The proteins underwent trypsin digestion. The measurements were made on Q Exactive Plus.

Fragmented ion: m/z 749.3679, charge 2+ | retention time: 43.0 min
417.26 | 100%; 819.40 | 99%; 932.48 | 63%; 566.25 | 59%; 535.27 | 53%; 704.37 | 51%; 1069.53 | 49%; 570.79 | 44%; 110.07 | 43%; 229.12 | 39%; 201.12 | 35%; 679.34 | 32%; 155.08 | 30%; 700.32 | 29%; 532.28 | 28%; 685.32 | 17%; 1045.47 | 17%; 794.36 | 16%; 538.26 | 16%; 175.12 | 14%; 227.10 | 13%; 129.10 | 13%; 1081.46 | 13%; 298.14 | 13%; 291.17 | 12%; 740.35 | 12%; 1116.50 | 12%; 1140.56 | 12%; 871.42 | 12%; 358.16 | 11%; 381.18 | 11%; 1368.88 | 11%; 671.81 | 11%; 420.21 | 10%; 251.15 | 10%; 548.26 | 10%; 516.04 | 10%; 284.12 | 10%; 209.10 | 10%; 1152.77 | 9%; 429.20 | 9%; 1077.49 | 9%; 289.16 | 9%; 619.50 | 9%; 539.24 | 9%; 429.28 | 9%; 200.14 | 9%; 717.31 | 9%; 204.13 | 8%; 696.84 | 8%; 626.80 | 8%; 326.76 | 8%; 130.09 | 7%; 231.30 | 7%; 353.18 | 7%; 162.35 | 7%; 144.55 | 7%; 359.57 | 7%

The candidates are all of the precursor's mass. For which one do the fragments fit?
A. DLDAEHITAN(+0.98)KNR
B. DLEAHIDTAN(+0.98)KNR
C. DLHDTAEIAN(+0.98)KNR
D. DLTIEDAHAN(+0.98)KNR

(B)

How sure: near certain
Peak labels:
175.12 → y1
417.26 → y3
532.28 → y4
704.37 → y6
819.40 → y7
932.48 → y8
1069.53 → y9
535.27 → y9²⁺
1140.56 → y10
570.79 → y10²⁺
229.12 → b2
358.16 → b3
429.20 → b4
566.25 → b5
679.34 → b6
794.36 → b7
1081.46 → b10
626.80 → y11-NH3²⁺
201.12 → a2
538.26 → a5
740.35 → precursor-H2O²⁺
209.10 → int(AH)
251.15 → int(HI)
110.07 → imm(H)